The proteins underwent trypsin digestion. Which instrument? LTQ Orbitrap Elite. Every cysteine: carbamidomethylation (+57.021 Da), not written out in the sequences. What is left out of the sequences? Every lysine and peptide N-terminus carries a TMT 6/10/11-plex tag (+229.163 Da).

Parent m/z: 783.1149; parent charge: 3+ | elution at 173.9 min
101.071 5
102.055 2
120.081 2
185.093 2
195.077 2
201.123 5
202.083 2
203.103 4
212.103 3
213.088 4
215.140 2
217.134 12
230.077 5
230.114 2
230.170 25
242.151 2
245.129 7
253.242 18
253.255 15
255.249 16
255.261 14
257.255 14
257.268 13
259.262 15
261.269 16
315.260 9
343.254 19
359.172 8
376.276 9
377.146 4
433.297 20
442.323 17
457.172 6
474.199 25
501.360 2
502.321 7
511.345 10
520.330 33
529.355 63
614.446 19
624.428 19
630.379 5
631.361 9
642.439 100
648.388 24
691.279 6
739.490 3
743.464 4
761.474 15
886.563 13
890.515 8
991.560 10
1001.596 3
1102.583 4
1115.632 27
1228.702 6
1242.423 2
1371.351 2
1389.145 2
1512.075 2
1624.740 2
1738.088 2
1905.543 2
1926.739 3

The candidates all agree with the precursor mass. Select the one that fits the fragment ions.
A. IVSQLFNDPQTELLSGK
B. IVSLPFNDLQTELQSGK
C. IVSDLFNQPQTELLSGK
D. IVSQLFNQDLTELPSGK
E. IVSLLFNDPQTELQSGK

B
Ion matches (b and y): 6 for A, 14 for B, 6 for C, 6 for D and 12 for E.

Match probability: 99%
Annotation:
101.071 → immonium Q
102.055 → immonium E
120.081 → immonium F
201.123 → int. SL
202.083 → int. ND-CO
212.103 → int. QT-H2O
217.134 → int. PF-CO
230.077 → int. ND
230.114 → int. QT
230.170 → tag ion
242.151 → int. LQ
245.129 → int. PF
315.260 → a1
343.254 → b1
359.172 → int. PFN
376.276 → y1
377.146 → int. FND
433.297 → y2
442.323 → b2
474.199 → int. PFND
501.360 → a3
502.321 → y3-H2O
511.345 → b3-H2O
520.330 → y3
529.355 → b3
614.446 → a4
624.428 → b4-H2O
630.379 → y4-H2O
631.361 → y4-NH3
642.439 → b4
648.388 → y4
739.490 → b5
743.464 → y5-H2O
761.474 → y5
886.563 → b6
890.515 → y6
991.560 → y7
1115.632 → b8